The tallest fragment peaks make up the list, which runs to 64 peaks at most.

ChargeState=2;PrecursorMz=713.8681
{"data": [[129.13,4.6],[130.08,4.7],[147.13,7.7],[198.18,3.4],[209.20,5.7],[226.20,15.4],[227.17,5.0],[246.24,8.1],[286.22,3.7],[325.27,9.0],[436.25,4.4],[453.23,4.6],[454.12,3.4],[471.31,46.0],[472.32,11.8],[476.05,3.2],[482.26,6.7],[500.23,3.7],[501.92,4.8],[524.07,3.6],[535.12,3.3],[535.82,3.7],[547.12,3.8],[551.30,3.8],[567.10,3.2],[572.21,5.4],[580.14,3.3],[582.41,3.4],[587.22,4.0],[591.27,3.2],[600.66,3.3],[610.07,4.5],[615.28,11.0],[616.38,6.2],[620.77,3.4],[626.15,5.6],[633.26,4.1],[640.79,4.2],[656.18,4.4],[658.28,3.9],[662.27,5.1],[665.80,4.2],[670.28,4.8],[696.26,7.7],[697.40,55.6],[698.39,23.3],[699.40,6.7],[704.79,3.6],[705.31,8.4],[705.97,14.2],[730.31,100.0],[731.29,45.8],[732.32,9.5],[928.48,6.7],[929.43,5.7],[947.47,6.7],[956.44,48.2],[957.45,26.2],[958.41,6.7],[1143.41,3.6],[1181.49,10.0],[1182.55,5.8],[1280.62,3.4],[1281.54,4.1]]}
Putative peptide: NRSSAVDPEPQVK (99%)
Formula: C59H99N19O22
Calculated monoisotopic mass: 1425.7212 Da
Mass error: +0.3 ppm
Matched intensity: 64%
Bonds covered: 5 of 12
Organism: Homo sapiens
Precursor neutral mass: 1425.722 Da
Marked peaks: 129.13 y1-H2O, 130.08 y1-NH3, 147.13 y1, 246.24 y2, 453.23 y4-H2O, 471.31 y4, 472.32 y4 isotope, 615.28 b6, 697.40 y6, 698.39 y6 isotope, 730.31 b7, 731.29 b7 isotope, 928.48 a9, 956.44 b9, 957.45 b9 isotope, 1181.49 b11, 1182.55 b11 isotope, 1280.62 b12

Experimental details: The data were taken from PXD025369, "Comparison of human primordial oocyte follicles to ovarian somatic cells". Origin (species): Homo sapiens. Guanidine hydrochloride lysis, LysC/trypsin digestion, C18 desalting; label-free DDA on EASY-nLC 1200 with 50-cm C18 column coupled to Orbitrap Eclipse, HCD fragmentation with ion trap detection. Experimental condition: clinical group: ovarian surgery patients. Protease used: trypsin. Mass spectrometer Orbitrap Eclipse, fragmentation HCD. Fragment tolerance: 0.5 m/z.